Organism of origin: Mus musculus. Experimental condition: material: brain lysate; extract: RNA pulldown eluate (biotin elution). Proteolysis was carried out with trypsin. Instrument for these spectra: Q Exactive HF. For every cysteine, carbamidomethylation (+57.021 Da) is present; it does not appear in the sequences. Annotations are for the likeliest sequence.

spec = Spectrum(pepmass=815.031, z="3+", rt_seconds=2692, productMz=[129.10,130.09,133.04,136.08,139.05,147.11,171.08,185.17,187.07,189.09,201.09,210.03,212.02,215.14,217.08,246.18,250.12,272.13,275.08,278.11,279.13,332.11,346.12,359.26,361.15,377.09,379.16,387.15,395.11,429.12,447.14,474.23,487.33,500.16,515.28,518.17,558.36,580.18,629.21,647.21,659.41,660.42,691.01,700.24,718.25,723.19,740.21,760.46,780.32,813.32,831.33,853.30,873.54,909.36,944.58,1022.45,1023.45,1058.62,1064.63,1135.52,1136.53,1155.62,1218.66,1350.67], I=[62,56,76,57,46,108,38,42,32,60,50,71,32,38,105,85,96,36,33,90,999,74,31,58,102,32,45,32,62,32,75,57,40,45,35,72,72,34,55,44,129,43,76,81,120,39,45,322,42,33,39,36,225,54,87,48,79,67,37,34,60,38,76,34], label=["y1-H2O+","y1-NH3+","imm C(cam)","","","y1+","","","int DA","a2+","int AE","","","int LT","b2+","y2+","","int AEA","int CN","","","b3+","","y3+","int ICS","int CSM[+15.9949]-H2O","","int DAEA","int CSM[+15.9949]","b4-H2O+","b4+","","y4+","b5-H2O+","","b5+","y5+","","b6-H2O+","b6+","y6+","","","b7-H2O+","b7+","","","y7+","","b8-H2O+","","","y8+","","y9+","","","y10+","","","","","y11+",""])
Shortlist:
1. TDDDAEAICSM[+15.9949]CNALTTAQIVK | very strong
Explained intensity: 53%
Cleavages seen: 17 of 21
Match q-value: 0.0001
Residues the ladder does not order: T1-D2, I8-M11